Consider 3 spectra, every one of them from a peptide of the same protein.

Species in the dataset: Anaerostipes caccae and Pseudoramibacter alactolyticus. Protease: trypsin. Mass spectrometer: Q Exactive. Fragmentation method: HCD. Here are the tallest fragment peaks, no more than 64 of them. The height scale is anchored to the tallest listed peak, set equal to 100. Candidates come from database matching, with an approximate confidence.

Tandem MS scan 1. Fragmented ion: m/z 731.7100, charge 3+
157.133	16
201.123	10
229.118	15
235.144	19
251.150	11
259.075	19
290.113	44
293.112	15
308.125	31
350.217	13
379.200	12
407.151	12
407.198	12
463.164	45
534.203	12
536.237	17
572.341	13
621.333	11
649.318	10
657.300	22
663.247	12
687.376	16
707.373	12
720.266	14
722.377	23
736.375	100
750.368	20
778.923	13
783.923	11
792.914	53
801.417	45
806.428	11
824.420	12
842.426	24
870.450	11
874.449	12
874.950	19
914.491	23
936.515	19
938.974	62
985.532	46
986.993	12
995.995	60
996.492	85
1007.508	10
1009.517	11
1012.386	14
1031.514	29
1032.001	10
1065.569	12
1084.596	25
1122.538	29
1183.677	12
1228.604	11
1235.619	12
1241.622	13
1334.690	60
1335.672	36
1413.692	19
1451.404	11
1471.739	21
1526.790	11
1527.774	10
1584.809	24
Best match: GSYVELTKEDIVHIYENAL
Estimated confidence: firm
Ion assignments: y6 at 722.377, b3 at 308.125, b4 at 407.198, b5 at 536.237, b6 at 649.318, b7 at 750.368, b9 at 1007.508, b10 at 1122.538, b11 at 1235.619, b12 at 1334.690, b13 at 1471.739, b13^2 at 736.375, b14^2 at 792.914, b15^2 at 874.449, b16^2 at 938.974, b17^2 at 995.995, b18^2 at 1031.514, y13-18 at 1526.790, y13-17 at 1527.774, b3-18 at 290.113, b14-18^2 at 783.923, b17-18^2 at 986.993, a4 at 379.200, internal VE-28 at 201.123, internal VE at 229.118, internal HI at 251.150, internal YE at 293.112, internal IVH at 350.217, b15^2 13C at 874.950, b17^2 13C at 996.492

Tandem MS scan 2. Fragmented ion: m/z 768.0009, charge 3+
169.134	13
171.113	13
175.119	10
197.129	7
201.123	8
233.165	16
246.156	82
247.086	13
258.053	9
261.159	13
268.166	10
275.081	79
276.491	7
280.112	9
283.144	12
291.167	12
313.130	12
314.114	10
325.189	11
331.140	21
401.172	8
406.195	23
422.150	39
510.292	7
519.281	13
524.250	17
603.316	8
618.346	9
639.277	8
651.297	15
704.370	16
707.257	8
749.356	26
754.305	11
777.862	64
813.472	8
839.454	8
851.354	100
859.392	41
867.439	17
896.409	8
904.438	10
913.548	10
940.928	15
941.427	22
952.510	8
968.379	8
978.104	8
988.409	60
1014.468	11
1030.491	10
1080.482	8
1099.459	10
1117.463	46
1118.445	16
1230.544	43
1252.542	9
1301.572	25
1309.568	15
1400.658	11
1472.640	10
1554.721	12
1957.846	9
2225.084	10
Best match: NC(cam)FYYGPVALEHPDDYDAR
Estimated confidence: firm
Ion assignments: y1 at 175.119, y2 at 246.156, y4 at 524.250, y5 at 639.277, y6 at 754.305, y7 at 851.354, y8 at 988.409, y9 at 1117.463, y10 at 1230.544, y11 at 1301.572, y11^2 at 651.297, y12 at 1400.658, y13^2 at 749.356, y14 at 1554.721, y14^2 at 777.862, y15^2 at 859.392, y16^2 at 940.928, y17^2 at 1014.468, b2 at 275.081, b3 at 422.150, y9-18 at 1099.459, b2-17 at 258.053, a2 at 247.086, internal PV-28 at 169.134, internal VA at 171.113, internal PV at 197.129, internal PVA at 268.166, internal GPVA at 325.189, internal PVALE at 510.292, y16^2 13C at 941.427

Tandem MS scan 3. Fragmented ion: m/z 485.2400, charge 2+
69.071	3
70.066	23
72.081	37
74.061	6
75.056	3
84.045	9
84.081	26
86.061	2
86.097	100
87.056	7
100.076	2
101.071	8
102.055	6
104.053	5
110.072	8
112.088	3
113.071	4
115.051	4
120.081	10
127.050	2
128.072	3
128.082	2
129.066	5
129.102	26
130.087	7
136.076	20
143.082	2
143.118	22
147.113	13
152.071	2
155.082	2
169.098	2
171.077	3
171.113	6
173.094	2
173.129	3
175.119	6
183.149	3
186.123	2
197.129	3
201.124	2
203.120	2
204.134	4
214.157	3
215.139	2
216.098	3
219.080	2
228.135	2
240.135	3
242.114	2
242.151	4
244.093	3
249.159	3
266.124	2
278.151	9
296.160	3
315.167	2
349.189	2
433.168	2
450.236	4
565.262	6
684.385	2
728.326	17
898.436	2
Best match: AGIYDTAMK
Estimated confidence: firm
Ion assignments: y1 at 147.113, y2 at 278.151, y3 at 349.189, y4 at 450.236, y5 at 565.262, y6 at 728.326, y8 at 898.436, b2 at 129.066, b3 at 242.151, y1-18 at 129.102, y1-17 at 130.087, a2 at 101.071, a3 at 214.157, internal GI-28 at 143.118, internal GI at 171.113, imm(T) at 74.061, imm(K-17) at 84.081, imm(L/I) at 86.097, imm(M) at 104.053, imm(Y) at 136.076

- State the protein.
  Alcohol dehydrogenase, iron-dependent (ANACAC_01371, B0MCS9, Anaerostipes caccae).

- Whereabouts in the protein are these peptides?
  AGIYDTAMK (44-52), NCFYYGPVALEHPDDYDAR (222-240), GSYVELTKEDIVHIYENAL (367-385).

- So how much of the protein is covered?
  Out of 385 residues, 47; that is 12%.